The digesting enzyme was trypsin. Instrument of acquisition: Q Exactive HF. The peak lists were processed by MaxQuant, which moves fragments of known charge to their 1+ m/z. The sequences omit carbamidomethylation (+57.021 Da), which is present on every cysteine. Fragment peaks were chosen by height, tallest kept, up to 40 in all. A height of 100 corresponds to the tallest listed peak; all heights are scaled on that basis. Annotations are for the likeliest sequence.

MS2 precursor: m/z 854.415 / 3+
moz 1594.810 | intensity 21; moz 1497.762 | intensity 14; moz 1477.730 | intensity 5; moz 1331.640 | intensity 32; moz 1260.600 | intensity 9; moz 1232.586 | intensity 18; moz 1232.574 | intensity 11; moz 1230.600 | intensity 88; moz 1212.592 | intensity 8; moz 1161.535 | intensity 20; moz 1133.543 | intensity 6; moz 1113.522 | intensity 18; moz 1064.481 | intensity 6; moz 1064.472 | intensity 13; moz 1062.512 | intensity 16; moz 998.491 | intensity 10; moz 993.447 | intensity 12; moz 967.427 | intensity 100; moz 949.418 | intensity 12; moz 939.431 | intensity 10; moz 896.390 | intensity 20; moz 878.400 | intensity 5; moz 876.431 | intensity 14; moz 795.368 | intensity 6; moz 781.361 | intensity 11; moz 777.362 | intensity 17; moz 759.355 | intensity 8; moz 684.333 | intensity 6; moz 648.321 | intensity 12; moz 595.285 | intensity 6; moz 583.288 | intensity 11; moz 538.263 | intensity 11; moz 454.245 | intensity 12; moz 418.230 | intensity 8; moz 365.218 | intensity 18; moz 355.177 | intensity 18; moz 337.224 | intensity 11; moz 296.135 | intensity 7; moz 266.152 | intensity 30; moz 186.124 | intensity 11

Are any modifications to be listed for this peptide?
No, none.

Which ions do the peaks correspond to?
[(418.230, "y(4)"), (648.321, "y(6) +TE"), (777.362, "y(7) +E"), (876.431, "y(8) +V"), (1062.512, "y(9) +W"), (1133.543, "y(10) +A"), (1230.600, "y(11) +P"), (1497.762, "y(14) +PAV"), (1594.810, "y(15) +P"), (296.135, "b(3) +GTH"), (538.263, "b(5) +LE"), (595.285, "b(6) +G"), (781.361, "b(7) +W"), (896.390, "b(8) +D"), (967.427, "b(9) +A"), (1064.481, "b(10) +P"), (1161.535, "b(11) +P"), (1232.574, "b(12) +A"), (1331.640, "b(13) +V"), (759.355, "y(7)-H2O"), (1212.592, "y(11)-H2O"), (949.418, "b(9)-H2O"), (939.431, "a(9)"), (186.124, "internal GK"), (266.152, "internal APP"), (355.177, "internal PAW"), (365.218, "internal PPAV"), (454.245, "internal VPAW"), (583.288, "internal PAWVE"), (684.333, "internal PAWVET")]

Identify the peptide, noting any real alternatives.
GTHLEGWDAPPAVPAWVETEGKDV (confidence 99%)

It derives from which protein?
DUF2264 domain-containing protein (BJF96_g5949, A0AA44WH39), residues 647 to 670 (other genes whose proteins hold it: 1).

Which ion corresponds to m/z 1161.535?
Assignment for m/z 1161.535: b(11), i.e. the first 11 residues (GTHLEGWDAPP), charge 1+.